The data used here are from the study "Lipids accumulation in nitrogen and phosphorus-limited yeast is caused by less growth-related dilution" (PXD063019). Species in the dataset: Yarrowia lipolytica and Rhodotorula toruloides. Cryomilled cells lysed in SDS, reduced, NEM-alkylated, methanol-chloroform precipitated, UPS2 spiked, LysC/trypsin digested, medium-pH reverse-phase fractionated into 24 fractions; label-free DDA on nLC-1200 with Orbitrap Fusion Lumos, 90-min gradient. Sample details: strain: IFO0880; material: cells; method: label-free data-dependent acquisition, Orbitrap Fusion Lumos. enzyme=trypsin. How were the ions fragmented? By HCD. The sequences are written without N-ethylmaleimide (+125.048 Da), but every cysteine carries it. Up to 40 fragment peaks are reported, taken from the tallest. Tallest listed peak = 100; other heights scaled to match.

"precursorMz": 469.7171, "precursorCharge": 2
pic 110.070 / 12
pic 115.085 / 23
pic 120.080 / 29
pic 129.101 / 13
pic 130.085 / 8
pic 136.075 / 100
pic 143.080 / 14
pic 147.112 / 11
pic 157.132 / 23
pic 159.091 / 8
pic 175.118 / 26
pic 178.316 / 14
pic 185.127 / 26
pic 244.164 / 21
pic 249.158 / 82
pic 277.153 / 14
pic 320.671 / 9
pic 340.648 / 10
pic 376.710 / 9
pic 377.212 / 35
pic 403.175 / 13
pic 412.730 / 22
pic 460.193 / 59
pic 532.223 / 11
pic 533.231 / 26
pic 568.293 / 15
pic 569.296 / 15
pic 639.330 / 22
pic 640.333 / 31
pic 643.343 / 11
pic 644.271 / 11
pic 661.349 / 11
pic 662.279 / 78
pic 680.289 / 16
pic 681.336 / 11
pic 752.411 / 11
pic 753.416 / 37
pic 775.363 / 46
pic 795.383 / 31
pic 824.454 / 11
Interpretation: YLECSAK
Reliability: good, 95%
Modifications: only the fixed ones
Formula: C41H63N9O14S
Mass error: -2.0 ppm
Intensity explained: 40%
Measured neutral mass: 937.420 Da
Stretches of unproven order: C4-A6
Ion assignments:
  129.101 y1-H2O
  130.085 y1-NH3
  136.075 imm(Y)
  147.112 y1
  249.158 a2
  277.153 b2
  533.231 y4
  644.271 y5-H2O
  662.279 y5
  775.363 y6